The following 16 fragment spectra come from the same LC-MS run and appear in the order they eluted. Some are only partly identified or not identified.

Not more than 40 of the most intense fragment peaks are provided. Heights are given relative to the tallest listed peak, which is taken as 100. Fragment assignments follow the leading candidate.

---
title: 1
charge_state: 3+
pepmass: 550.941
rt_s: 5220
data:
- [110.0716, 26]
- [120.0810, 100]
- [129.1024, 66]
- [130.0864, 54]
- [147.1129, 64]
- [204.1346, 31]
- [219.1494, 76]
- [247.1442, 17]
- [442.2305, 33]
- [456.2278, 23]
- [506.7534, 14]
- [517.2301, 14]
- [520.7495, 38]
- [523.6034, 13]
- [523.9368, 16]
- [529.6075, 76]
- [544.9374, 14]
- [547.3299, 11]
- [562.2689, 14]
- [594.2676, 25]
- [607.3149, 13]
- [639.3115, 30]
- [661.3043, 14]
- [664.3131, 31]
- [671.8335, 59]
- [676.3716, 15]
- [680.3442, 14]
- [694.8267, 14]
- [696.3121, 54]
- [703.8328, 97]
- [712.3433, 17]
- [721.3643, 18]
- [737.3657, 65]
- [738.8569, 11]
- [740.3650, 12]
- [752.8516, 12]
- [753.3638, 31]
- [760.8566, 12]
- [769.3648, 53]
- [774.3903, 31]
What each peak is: 110.0716: imm H; 120.0810: imm F; 129.1024: y1-H2O; 130.0864: y1-NH3; 147.1129: y1; 456.2278: b7++; 520.7495: b8++; 529.6075: precursor-CH4SO+++; 544.9374: precursor-H2O+++; 594.2676: b9++; 639.3115: y10-H2O++; 676.3716: y6-CH4SO; 680.3442: y11-CH4SO++; 696.3121: b11++; 703.8328: y11-NH3++; 712.3433: y11++; 737.3657: y12-CH4SO++; 740.3650: y6; 752.8516: b12++; 760.8566: y12-NH3++; 769.3648: y12++; 774.3903: b6
Interpretation: INQRFDHEM(ox)FGLK (confidence 99%)
Formula: C73H111N21O21S; Bond coverage: 8 of 12; Protein match: Flavin-containing monooxygenase 5 (FMO5, P49326); Position in protein: 261-273; Protein's organism: Homo sapiens

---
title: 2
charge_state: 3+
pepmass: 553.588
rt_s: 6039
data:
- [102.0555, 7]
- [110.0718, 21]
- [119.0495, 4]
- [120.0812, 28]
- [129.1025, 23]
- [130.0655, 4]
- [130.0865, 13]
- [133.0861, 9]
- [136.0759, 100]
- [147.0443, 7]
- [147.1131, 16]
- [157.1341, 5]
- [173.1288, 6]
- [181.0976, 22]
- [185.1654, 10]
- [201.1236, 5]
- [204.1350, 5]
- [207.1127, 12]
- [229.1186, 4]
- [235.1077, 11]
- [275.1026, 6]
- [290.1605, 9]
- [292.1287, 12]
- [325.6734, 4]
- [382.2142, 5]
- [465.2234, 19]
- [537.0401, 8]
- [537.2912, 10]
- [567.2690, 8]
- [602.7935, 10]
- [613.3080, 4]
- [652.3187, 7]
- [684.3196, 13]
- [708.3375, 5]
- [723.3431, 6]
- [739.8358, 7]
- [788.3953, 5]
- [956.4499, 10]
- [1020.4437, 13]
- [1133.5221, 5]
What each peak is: 102.0555: imm E; 129.1025: y1-H2O; 130.0865: y1-NH3; 136.0759: imm Y; 147.1131: y1; 201.1236: int ID-CO; 207.1127: int YA-CO; 229.1186: int ID; 235.1077: int YA; 275.1026: b2-NH3; 292.1287: b2; 567.2690: y8++; 602.7935: y9++; 613.3080: y4; 652.3187: y10-CH4SO++; 684.3196: y10++; 739.8358: y11-NH3++; 956.4499: y7-CH4SO; 1020.4437: y7; 1133.5221: y8
Interpretation: YQYAIDEYYRM(ox)K (confidence 99%)
Formula: C76H107N17O23S; Bond coverage: 6 of 11; Protein match: Protein FAM177A1 (FAM177A1, Q8N128); Position in protein: 132-143; Protein's organism: Homo sapiens

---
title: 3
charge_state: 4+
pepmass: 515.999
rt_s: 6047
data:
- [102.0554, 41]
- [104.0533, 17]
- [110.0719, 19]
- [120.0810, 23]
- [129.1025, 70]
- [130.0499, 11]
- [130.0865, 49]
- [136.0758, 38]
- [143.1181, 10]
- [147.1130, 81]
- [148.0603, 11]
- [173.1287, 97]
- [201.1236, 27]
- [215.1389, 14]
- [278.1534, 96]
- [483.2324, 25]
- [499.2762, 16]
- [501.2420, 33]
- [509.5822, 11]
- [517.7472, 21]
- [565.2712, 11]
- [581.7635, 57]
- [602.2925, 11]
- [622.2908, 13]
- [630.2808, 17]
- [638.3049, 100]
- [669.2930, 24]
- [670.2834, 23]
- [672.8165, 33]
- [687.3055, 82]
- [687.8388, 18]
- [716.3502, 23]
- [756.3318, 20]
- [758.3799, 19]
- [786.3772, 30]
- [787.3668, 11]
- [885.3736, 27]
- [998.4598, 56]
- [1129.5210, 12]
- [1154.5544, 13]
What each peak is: 102.0554: a1; 104.0533: imm M; 120.0810: imm F; 129.1025: y1-H2O; 130.0865: y1-NH3; 136.0758: imm Y; 147.1130: y1; 278.1534: y2; 483.2324: b4-H2O; 501.2420: b4; 581.7635: y9++; 602.2925: a5; 630.2808: b5; 638.3049: y10++; 669.2930: b6-H2O; 670.2834: b6-NH3; 687.3055: b6; 687.8388: y11++; 716.3502: y12++; 758.3799: a7; 786.3772: b7
Interpretation: ERTNEGVIEFRSYSDMK (confidence 90%)
Formula: C87H137N25O31S; Bond coverage: 7 of 16; Protein match: Serine/arginine-rich splicing factor 6 (SRSF6, Q13247); Position in protein: 144-160; Protein's organism: Homo sapiens

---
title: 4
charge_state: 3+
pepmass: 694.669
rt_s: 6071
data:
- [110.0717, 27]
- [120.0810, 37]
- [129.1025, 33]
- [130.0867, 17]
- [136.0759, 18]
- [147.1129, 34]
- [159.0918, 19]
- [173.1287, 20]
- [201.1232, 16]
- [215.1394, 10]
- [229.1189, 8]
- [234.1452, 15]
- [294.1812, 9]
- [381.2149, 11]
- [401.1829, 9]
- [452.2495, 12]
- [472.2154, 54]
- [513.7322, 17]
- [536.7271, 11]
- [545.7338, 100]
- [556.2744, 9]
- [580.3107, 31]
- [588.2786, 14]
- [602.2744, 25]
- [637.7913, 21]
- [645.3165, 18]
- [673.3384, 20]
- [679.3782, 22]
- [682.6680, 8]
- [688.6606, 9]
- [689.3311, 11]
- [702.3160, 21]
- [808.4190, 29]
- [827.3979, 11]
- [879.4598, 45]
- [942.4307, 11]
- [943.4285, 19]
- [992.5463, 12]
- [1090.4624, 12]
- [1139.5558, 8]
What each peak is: 110.0717: imm H; 120.0810: imm F; 129.1025: y1-H2O; 130.0867: y1-NH3; 147.1129: y1; 201.1232: int EV-CO; 229.1189: int EV; 234.1452: y2; 381.2149: y3; 452.2495: y4; 472.2154: b9++; 536.7271: b10-H2O++; 545.7338: b10++; 580.3107: y6; 602.2744: b11++; 637.7913: b12++; 673.3384: precursor-CH4SO+++; 679.3782: y7; 688.6606: precursor-H2O+++; 702.3160: b13++; 808.4190: y8; 879.4598: y9; 943.4285: b9; 992.5463: y10; 1090.4624: b10
Interpretation: HGRSTTTSDM(ox)IAEVGAAFSK (confidence 99%)
Formula: C86H140N26O32S; Bond coverage: 10 of 19; Protein match: ATP-dependent (S)-NAD(P)H-hydrate dehydratase (NAXD, Q8IW45); Position in protein: 324-343; Protein's organism: Homo sapiens

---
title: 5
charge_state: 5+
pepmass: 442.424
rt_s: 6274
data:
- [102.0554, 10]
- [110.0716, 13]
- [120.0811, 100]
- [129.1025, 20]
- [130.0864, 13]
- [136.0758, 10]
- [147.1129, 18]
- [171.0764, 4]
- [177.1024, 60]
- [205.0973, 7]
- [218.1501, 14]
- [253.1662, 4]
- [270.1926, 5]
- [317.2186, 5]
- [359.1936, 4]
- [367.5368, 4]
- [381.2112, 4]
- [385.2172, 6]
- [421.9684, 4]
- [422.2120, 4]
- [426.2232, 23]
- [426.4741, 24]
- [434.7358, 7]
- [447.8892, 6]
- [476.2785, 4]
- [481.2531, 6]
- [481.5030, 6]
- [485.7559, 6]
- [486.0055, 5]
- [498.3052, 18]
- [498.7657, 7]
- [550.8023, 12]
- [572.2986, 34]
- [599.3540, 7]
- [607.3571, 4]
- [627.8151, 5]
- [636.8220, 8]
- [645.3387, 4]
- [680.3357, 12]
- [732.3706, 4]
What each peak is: 102.0554: imm E; 110.0716: imm H; 120.0811: imm F; 129.1025: y1-H2O; 130.0864: y1-NH3; 147.1129: y1; 177.1024: a2; 205.0973: b2; 218.1501: y2; 270.1926: int IR; 317.2186: y3; 385.2172: int RLD; 426.2232: y7-NH3++; 434.7358: y7++; 498.3052: int IRLD; 498.7657: y8++; 572.2986: y9++; 627.8151: y10-H2O++; 636.8220: y10++; 680.3357: y11++
Interpretation: GFIRLDM(ox)SEFQERHEVAK (confidence 99%)
Formula: C96H150N28O30S; Bond coverage: 9 of 17; Protein match: Mitochondrial disaggregase (CLPB, Q9H078); Position in protein: 405-422; Protein's organism: Homo sapiens

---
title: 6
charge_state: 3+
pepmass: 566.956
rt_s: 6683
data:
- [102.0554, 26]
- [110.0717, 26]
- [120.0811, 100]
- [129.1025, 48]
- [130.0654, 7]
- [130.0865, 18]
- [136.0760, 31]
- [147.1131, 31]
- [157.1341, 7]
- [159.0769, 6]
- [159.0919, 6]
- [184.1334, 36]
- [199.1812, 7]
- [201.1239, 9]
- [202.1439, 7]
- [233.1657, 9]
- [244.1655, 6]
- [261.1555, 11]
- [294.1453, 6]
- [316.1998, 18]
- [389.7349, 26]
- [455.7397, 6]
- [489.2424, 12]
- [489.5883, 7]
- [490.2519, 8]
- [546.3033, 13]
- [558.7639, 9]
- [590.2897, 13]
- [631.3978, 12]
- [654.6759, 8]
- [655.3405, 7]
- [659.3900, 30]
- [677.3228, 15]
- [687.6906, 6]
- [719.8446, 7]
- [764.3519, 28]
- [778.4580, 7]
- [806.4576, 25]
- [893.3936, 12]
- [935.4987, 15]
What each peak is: 102.0554: imm E; 120.0811: imm F; 129.1025: y1-H2O; 130.0865: y1-NH3; 147.1131: y1; 233.1657: a2; 489.2424: y4; 546.3033: b4; 590.2897: y5; 659.3900: b5; 677.3228: y6; 719.8446: b12++; 764.3519: y7; 778.4580: a6; 806.4576: b6; 893.3936: y8; 935.4987: b7
Interpretation: FIRELFESSTNNNK (confidence 99%)
Formula: C74H115N21O25; Bond coverage: 9 of 13; Protein match: Unconventional myosin-VI (MYO6, Q9UM54); Position in protein: 616-629; Protein's organism: Homo sapiens

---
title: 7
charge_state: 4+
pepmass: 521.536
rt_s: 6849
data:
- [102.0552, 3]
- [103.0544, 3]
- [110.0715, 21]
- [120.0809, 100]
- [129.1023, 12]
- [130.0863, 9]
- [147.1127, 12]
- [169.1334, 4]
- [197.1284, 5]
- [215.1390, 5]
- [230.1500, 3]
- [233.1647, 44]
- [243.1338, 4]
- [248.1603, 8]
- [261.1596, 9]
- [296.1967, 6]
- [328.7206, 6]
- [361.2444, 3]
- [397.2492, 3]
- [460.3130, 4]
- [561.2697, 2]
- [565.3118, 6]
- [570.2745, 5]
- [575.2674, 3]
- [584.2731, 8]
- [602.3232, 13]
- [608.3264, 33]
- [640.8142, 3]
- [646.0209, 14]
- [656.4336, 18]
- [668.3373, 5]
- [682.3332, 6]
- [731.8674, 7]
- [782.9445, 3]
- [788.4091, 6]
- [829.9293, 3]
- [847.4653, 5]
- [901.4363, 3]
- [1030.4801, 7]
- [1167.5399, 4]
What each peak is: 102.0552: imm E; 110.0715: imm H; 120.0809: imm F; 129.1023: y1-H2O; 130.0863: y1-NH3; 147.1127: y1; 169.1334: int PV-CO; 197.1284: int PV; 215.1390: int LT; 230.1500: y2-H2O; 233.1647: a2; 243.1338: int LE; 248.1603: y2; 261.1596: b2; 296.1967: int PVV; 328.7206: y6++; 361.2444: y3; 397.2492: y7++; 460.3130: y4; 565.3118: y15+++; 608.3264: y16+++; 646.0209: y17+++; 656.4336: y6; 782.9445: y14++; 847.4653: y15++
Interpretation: FLEEATRVSQEHPVVLTK (confidence 99%)
Formula: C93H151N25O29; Bond coverage: 10 of 17; Protein match: Carbamoyl-phosphate synthase [ammonia], mitochondrial (CPS1, P31327); Position in protein: 1151-1168; Protein's organism: Homo sapiens

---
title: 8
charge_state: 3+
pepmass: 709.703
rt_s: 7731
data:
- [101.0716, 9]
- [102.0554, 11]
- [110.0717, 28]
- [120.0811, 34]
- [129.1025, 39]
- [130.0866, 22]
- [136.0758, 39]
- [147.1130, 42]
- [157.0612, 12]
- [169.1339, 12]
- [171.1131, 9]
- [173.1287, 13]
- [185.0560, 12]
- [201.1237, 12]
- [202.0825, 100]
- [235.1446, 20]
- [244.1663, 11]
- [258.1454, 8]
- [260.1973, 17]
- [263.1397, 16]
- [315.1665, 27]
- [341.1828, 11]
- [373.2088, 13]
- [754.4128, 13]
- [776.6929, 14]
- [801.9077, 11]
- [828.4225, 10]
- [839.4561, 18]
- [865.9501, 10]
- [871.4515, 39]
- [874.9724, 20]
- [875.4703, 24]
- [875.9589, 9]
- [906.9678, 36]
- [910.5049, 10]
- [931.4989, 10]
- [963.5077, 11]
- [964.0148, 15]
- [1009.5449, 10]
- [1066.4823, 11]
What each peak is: 101.0716: imm Q; 102.0554: imm E; 110.0717: imm H; 129.1025: y1-H2O; 130.0866: y1-NH3; 147.1130: y1; 185.0560: b2-NH3; 202.0825: b2; 260.1973: y2; 315.1665: b3; 754.4128: y12++; 839.4561: y14-CH4SO++; 871.4515: y14++; 874.9724: y15-CH4SO++; 875.4703: y15-CH4SO++ iso1; 906.9678: y15++; 910.5049: y7; 963.5077: y16++; 964.0148: y16++ iso1
Interpretation: SNLASM(ox)EQQIVHLERDIK (confidence 90%)
Formula: C89H151N27O31S; Bond coverage: 7 of 17; Protein match: Protein diaphanous homolog 2 (DIAPH2, O60879); Position in protein: 914-931; Protein's organism: Homo sapiens

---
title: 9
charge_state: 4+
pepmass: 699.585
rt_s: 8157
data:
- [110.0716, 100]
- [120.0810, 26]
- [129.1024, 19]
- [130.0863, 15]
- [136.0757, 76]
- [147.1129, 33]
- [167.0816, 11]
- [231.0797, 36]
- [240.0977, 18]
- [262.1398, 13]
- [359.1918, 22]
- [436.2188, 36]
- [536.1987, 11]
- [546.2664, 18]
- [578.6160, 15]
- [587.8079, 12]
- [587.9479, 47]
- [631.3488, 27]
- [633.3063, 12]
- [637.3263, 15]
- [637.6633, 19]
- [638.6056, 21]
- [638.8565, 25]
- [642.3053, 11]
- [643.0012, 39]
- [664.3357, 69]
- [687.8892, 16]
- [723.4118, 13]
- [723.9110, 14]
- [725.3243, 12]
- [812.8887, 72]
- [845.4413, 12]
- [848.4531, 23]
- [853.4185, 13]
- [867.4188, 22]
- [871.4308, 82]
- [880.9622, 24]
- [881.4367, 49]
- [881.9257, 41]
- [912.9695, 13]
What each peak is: 110.0716: imm H; 120.0810: imm F; 129.1024: y1-H2O; 130.0863: y1-NH3; 136.0757: imm Y; 147.1129: y1; 240.0977: b2; 262.1398: y2; 436.2188: y7++; 546.2664: y4; 587.9479: b15+++; 642.3053: b16+++; 725.3243: int PLDHFD; 812.8887: b14++; 853.4185: y7-H2O; 871.4308: y7
Interpretation: (pyro)-QQESLARHLQTYGEHYPLDHFDK (confidence 90%)
Formula: C125H179N35O39; Bond coverage: 7 of 22; Protein match: 2-oxoisovalerate dehydrogenase subunit alpha, mitochondrial (BCKDHA, P12694); Position in protein: 423-445; Protein's organism: Homo sapiens

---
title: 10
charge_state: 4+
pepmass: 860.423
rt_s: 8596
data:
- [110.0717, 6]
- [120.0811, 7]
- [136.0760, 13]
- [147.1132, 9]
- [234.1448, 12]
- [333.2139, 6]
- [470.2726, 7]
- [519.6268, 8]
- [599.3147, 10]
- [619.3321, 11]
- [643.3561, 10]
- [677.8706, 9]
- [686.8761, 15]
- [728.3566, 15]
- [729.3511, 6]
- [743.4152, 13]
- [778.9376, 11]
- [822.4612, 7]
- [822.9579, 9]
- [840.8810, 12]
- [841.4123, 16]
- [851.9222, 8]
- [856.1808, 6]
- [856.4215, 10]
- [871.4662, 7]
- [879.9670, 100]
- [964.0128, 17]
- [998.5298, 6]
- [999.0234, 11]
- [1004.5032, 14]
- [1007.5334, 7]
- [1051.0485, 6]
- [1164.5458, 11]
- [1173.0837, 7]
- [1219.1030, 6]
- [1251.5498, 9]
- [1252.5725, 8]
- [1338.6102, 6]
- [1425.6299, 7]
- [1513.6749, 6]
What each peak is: 110.0717: imm H; 120.0811: imm F; 136.0760: imm Y; 147.1132: y1; 234.1448: y2; 333.2139: y3; 470.2726: y4; 519.6268: b14+++; 599.3147: y5; 619.3321: b17+++; 643.3561: b11++; 677.8706: b12-H2O++; 686.8761: b12++; 728.3566: y6; 743.4152: b13++; 778.9376: b14++; 822.4612: b15++; 822.9579: b15++ iso1; 840.8810: y15++; 879.9670: b16++; 964.0128: b18++; 998.5298: b19-H2O++; 999.0234: b19-NH3++; 1004.5032: y8; 1007.5334: b19++; 1051.0485: b20++; 1164.5458: y9; 1338.6102: y11; 1425.6299: y12
Interpretation: RRLAQNALNTFSIASDPASSSSC(cam)YLEEHVSK (confidence 99%)
Formula: C145H232N44O51S; Bond coverage: 18 of 30; Protein match: Cytochrome P450 1A2 (CYP1A2, P05177); Position in protein: 137-167; Protein's organism: Homo sapiens

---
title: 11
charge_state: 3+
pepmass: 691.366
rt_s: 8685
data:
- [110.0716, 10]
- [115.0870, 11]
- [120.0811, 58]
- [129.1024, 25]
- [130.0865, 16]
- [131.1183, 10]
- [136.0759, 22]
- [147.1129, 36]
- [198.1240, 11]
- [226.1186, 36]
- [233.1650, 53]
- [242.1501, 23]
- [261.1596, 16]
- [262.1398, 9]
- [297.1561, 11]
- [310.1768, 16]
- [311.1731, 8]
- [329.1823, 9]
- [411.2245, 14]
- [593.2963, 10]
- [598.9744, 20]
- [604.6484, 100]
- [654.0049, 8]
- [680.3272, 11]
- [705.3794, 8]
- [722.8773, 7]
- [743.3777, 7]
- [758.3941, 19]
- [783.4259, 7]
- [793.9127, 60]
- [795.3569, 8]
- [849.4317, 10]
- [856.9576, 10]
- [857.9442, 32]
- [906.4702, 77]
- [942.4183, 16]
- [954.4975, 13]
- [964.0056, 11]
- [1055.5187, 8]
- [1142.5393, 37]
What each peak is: 120.0811: imm F; 129.1024: y1-H2O; 130.0865: y1-NH3; 136.0759: imm Y; 147.1129: y1; 198.1240: int PQ-CO; 226.1186: int PQ; 233.1650: a2; 261.1596: b2; 297.1561: int PQA; 310.1768: y2; 411.2245: y3; 604.6484: y16+++; 722.8773: y12++; 758.3941: y13++; 793.9127: y14++; 849.4317: y15-NH3++; 857.9442: y15++; 906.4702: y16++
Interpretation: LFPQAAGQERYSSLLTYK (confidence 90%)
Formula: C95H146N24O28; Bond coverage: 8 of 17; Protein match: ATP-binding cassette sub-family A member 6 (ABCA6, Q8N139); Position in protein: 1530-1547; Protein's organism: Homo sapiens

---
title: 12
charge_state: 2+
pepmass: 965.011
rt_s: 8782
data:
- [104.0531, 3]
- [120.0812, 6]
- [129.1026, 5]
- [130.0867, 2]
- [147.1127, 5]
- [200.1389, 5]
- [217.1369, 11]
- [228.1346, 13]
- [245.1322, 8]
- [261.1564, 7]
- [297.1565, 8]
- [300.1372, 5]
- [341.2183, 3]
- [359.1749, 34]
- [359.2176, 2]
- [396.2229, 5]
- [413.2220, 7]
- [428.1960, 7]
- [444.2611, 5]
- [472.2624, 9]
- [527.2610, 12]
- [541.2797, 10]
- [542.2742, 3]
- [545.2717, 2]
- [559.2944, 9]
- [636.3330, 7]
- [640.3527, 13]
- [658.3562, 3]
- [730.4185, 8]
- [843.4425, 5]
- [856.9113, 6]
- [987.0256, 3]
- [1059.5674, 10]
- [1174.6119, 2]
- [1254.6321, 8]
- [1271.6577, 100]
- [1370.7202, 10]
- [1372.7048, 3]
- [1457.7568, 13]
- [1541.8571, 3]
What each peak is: 104.0531: imm M; 129.1026: y1-H2O; 130.0867: y1-NH3; 147.1127: y1; 200.1389: int IN-CO; 217.1369: a2; 228.1346: int IN; 245.1322: b2; 261.1564: y2; 341.2183: int INL; 359.1749: b3; 444.2611: a4; 472.2624: b4; 541.2797: b5-H2O; 542.2742: b5-NH3; 559.2944: b5; 636.3330: y11++; 640.3527: b6-H2O; 658.3562: b6; 730.4185: y6; 1059.5674: y9; 1174.6119: y10; 1254.6321: y11-NH3; 1271.6577: y11; 1370.7202: y12; 1457.7568: y13
Interpretation: MINLSVPDTIDERAINK (confidence 99%)
Formula: C82H141N23O28S; Bond coverage: 10 of 16; Protein match: Plastin-3 (PLS3, P13797); Position in protein: 169-185; Protein's organism: Homo sapiens

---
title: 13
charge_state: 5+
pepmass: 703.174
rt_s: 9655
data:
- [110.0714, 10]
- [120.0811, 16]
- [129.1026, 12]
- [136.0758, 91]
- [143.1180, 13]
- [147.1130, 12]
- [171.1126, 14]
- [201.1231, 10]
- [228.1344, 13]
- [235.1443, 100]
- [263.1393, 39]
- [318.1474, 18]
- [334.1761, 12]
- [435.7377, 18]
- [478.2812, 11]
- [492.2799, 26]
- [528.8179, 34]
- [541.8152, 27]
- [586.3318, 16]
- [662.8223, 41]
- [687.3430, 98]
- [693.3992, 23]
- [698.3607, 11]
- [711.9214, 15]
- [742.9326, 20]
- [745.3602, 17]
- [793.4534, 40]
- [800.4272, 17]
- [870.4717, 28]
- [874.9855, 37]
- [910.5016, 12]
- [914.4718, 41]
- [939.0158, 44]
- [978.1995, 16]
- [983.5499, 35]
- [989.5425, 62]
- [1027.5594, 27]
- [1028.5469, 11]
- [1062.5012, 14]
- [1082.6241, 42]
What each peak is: 110.0714: imm H; 129.1026: y1-H2O; 136.0758: imm Y; 143.1180: int VA-CO; 147.1130: y1; 171.1126: int VA; 201.1231: int TV; 235.1443: a2; 263.1393: b2; 318.1474: int AVM(ox); 334.1761: b3; 528.8179: y10++; 586.3318: y11++; 662.8223: b12++; 693.3992: y13++; 742.9326: y14++; 793.4534: y15++; 874.9855: y16++; 910.5016: y17++; 939.0158: y18++; 978.1995: y28+++; 989.5425: y19++
Interpretation: YVAVM(ox)PPHIGDQPLTGAYTVTLDGRGPSRVISK (confidence 90%)
Formula: C156H251N43O47S; Bond coverage: 14 of 32; Protein match: Flavin reductase (NADPH) (BLVRB, P30043); Position in protein: 146-178; Protein's organism: Homo sapiens

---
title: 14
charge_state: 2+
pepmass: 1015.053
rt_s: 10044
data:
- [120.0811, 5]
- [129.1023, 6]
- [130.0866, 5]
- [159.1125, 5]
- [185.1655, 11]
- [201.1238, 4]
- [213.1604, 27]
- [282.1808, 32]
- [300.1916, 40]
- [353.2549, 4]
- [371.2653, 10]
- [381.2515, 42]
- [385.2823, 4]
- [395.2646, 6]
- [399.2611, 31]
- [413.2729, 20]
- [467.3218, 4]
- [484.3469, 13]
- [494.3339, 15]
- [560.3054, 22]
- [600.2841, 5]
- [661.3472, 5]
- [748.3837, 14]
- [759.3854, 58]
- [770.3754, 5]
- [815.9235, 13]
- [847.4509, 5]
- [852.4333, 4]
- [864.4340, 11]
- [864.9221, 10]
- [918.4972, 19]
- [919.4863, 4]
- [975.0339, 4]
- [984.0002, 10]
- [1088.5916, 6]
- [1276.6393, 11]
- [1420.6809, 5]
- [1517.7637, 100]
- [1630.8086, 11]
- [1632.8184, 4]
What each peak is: 129.1023: y1-H2O; 130.0866: y1-NH3; 185.1655: a2; 201.1238: int LS; 213.1604: b2; 282.1808: b3-H2O; 300.1916: b3; 371.2653: a4; 381.2515: b4-H2O; 399.2611: b4; 413.2729: int LSVL; 494.3339: b5-H2O; 560.3054: y5; 661.3472: y6; 748.3837: y7; 759.3854: y16++; 815.9235: y17++; 847.4509: y8; 918.4972: y9; 1088.5916: y11; 1276.6393: y13; 1517.7637: y16
Interpretation: VLSVLPGSGMGIAVSTPSTQK (confidence 99%)
Formula: C88H153N23O29S; Bond coverage: 11 of 20; Protein match: GRAM domain-containing protein 4 (GRAMD4, Q6IC98); Position in protein: 524-544; Protein's organism: Homo sapiens

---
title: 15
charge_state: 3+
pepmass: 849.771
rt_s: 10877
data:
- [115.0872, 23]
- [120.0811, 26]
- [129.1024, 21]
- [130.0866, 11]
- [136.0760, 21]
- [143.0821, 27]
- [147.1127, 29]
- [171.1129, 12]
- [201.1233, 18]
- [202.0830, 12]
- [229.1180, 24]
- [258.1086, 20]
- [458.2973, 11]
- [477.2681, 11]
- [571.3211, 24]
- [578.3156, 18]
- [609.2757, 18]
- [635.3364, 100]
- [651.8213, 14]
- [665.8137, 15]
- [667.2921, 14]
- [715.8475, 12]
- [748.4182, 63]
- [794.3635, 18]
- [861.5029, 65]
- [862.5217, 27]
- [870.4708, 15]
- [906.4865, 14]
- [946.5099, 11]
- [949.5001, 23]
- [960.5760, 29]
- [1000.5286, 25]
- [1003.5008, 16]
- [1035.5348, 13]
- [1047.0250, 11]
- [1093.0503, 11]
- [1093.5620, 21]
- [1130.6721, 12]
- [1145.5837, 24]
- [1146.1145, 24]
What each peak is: 115.0872: a2; 120.0811: imm F; 129.1024: y1-H2O; 130.0866: y1-NH3; 143.0821: b2; 147.1127: y1; 171.1129: int GL; 258.1086: b3; 477.2681: y5; 578.3156: y6; 635.3364: y7; 748.4182: y8; 794.3635: b16++; 861.5029: y9; 960.5760: y10; 1130.6721: y12; 1145.5837: y23++
Interpretation: AADPTFVMGHAM(ox)ATGLVLIGTGSSVK (confidence 50%); else AADPTFVM(ox)GHAMATGLVLIGTGSSVK (confidence 40%)
Protein match: Tetratricopeptide repeat protein 38 (TTC38, Q5R3I4); Position in protein: 59-84; Protein's organism: Homo sapiens

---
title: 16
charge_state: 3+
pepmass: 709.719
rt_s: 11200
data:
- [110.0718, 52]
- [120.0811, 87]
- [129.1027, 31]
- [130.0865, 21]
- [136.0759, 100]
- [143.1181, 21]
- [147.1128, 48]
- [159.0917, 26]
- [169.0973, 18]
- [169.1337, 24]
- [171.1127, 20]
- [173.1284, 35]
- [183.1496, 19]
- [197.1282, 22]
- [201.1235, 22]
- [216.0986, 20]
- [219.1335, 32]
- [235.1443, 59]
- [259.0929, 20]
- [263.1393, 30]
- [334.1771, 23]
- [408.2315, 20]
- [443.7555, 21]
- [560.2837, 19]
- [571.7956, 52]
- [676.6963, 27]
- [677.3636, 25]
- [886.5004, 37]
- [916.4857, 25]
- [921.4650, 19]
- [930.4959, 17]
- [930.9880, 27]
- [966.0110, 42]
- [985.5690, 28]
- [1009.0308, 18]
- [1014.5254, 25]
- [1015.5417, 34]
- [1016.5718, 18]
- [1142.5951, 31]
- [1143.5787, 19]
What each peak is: 110.0718: imm H; 120.0811: imm F; 129.1027: y1-H2O; 130.0865: y1-NH3; 147.1128: y1; 169.1337: a2; 197.1282: b2; 560.2837: y4; 571.7956: y10++; 676.6963: y18+++; 916.4857: y8; 930.4959: y16++; 966.0110: y17++; 985.5690: b9; 1014.5254: y18++; 1142.5951: y10
Interpretation: VPAFVRMIAPEGSLVFHEK (confidence 90%)
Formula: C99H155N25O25S; Bond coverage: 7 of 18; Protein match: Phosphatidylinositol transfer protein beta isoform (PITPNB, P48739); Position in protein: 68-86; Protein's organism: Homo sapiens

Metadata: Taxonomy: Homo sapiens. Conditions of this sample: method: Q Exactive, LC-MS/MS. The peptides result from digestion with trypsin. Fragmentation mode: HCD.